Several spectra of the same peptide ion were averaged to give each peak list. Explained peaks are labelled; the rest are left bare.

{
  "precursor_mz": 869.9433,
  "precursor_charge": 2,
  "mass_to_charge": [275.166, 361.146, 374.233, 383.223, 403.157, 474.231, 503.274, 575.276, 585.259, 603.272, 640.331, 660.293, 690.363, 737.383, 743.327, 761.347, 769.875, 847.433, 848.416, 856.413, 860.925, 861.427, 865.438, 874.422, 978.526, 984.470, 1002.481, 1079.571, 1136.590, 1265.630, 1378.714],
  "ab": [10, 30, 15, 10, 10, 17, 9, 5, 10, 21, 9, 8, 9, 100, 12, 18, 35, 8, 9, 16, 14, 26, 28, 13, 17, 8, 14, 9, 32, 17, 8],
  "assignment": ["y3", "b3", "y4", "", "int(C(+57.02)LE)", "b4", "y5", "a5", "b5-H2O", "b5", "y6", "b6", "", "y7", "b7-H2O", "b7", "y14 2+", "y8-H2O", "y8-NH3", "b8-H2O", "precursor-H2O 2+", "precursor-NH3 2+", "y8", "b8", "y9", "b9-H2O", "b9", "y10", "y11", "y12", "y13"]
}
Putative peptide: SLC(+57.02)LEGTLQPHEVAGK, high
PTMs: carbamidomethylation on C3 | Elemental formula: C74H123N21O25S | Intensity explained: 97% | Residues whose order the peaks leave open: S1-L2, A14-K16

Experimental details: Sample: Zea mays. These are CID spectra.